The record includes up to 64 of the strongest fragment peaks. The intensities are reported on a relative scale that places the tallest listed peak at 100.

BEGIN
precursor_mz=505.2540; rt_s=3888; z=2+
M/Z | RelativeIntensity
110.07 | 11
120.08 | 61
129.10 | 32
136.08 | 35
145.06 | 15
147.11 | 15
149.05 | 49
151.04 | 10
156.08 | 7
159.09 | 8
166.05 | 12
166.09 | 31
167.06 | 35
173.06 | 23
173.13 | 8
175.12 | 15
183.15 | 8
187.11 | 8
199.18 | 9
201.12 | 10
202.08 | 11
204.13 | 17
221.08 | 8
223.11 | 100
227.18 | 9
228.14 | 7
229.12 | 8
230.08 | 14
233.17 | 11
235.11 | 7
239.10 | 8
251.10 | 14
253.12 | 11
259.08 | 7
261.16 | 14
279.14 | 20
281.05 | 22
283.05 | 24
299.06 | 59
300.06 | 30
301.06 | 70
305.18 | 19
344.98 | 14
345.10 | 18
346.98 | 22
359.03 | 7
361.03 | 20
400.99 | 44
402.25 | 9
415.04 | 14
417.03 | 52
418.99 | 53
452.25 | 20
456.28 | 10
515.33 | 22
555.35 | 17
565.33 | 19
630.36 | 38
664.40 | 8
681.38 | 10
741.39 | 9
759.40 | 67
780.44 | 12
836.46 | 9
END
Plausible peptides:
#1 SYEDLLNR | very high, 99%
Modified residues: none | Molecular formula: C43H68N12O16 | Explained intensity: 22% | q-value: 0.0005 | Protein: Asparagine--tRNA ligase, cytoplasmic (nars1, A0A8N7TDX3) | Neutral mass: 1008.493 Da | Peptide ends: one end was not made by the enzyme | Residues whose order the peaks leave open: S1-Y2, L6-N7
Identified fragments:
ion	m/z
immonium Y	136.08
y1	175.12
a2	223.11
b2	251.10
y3	402.25
y4	515.33
y5	630.36
y6-H2O	741.39
y6	759.40

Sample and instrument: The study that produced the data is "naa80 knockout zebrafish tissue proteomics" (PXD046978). Biological source: Danio rerio. Sample details: material: gut; genotype: wild type. The sample was digested using trypsin. Mass spectrometer Orbitrap Exploris 480, fragmentation HCD.